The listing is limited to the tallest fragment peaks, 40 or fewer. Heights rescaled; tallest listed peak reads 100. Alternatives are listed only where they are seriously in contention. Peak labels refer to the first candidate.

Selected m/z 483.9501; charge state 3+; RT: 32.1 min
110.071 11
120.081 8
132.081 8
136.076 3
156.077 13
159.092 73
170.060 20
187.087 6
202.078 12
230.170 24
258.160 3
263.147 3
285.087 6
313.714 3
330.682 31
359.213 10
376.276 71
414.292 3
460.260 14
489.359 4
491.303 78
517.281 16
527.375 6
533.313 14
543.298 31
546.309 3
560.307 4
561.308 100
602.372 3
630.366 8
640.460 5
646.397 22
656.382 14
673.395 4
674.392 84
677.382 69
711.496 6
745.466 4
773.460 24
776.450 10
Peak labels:
m/z 376.276: y1
m/z 491.303: y2
m/z 677.382: y3
m/z 776.450: y4
m/z 359.213: b1
m/z 460.260: b2
m/z 561.308: b3
m/z 674.392: b4
m/z 773.460: b5
m/z 330.682: y3-NH3^2
m/z 543.298: b3-H2O
m/z 656.382: b4-H2O
m/z 533.313: a3
m/z 646.397: a4
m/z 745.466: a5
m/z 159.092: immonium W
m/z 230.170: intact tag
Best hit: (+229.16)-ETTIVWDK(+229.16)
Estimated confidence: 0.99
Also possible: none in contention
PTMs: a TMT 6/10/11-plex tag on the N-terminus and a TMT 6/10/11-plex tag on K8
Molecular formula: C61[13C]8H110N12[15N]2O19
Calculated mass: 1448.8281 Da
Bond coverage: 7 of 7
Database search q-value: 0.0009

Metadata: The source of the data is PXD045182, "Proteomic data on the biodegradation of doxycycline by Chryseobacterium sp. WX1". organism=Chryseobacterium sp. P567. Sample details: strain: WX1; material: cells; time: 24 h; medium: doxycycline degradation medium. Proteins were digested with trypsin. Instrument = Orbitrap Exploris 480; fragmentation = HCD.